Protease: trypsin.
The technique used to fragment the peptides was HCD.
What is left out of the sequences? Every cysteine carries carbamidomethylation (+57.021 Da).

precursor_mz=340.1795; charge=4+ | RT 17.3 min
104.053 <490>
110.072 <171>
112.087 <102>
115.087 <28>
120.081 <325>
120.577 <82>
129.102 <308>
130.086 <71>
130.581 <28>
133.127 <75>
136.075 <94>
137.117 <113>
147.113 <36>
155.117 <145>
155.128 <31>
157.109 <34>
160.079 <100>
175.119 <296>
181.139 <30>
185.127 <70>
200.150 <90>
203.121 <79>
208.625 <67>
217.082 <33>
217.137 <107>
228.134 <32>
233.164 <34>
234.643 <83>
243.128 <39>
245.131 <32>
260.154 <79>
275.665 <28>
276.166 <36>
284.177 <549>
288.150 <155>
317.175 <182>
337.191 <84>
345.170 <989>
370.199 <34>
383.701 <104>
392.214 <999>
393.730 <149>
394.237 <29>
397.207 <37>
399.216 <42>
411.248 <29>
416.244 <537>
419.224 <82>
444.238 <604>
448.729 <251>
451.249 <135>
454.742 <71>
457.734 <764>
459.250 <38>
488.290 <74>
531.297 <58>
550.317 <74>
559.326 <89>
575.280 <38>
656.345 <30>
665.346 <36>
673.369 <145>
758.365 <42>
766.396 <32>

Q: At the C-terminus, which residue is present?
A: R, arginine.

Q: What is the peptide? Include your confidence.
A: RMGVMTDVHRR
Chance of being right: 99%
Other contenders: none in contention

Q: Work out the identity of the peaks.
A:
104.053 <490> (immonium M)
110.072 <171> (immonium H)
112.087 <102> (immonium R-NH3)
115.087 <28> (?)
120.081 <325> (?)
120.577 <82> (?)
129.102 <308> (?)
130.086 <71> (?)
130.581 <28> (?)
133.127 <75> (?)
136.075 <94> (?)
137.117 <113> (?)
147.113 <36> (?)
155.117 <145> (?)
155.128 <31> (?)
157.109 <34> (y1-H2O)
160.079 <100> (?)
175.119 <296> (y1)
181.139 <30> (?)
185.127 <70> (?)
200.150 <90> (?)
203.121 <79> (?)
208.625 <67> (?)
217.082 <33> (TD internal)
217.137 <107> (?)
228.134 <32> (?)
233.164 <34> (?)
234.643 <83> (y3^2)
243.128 <39> (?)
245.131 <32> (?)
260.154 <79> (a2)
275.665 <28> (y4-NH3^2)
276.166 <36> (?)
284.177 <549> (y4^2)
288.150 <155> (b2)
317.175 <182> (a3)
337.191 <84> (?)
345.170 <989> (b3)
370.199 <34> (?)
383.701 <104> (y6-NH3^2)
392.214 <999> (y6^2)
393.730 <149> (?)
394.237 <29> (?)
397.207 <37> (?)
399.216 <42> (?)
411.248 <29> (?)
416.244 <537> (a4)
419.224 <82> (?)
444.238 <604> (b4)
448.729 <251> (y7-H2O^2)
451.249 <135> (y3-NH3)
454.742 <71> (?)
457.734 <764> (y7^2)
459.250 <38> (?)
488.290 <74> (?)
531.297 <58> (?)
550.317 <74> (y4-NH3)
559.326 <89> (?)
575.280 <38> (b5)
656.345 <30> (?)
665.346 <36> (y5-NH3)
673.369 <145> (?)
758.365 <42> (?)
766.396 <32> (y6-NH3)

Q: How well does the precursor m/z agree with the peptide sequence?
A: Against the calculated m/z of 340.1789, the error is +1.6 ppm.

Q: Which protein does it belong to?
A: Non-structural maintenance of chromosomes element 1 homolog (NSMCE1, Q8WV22), residues 7 to 17.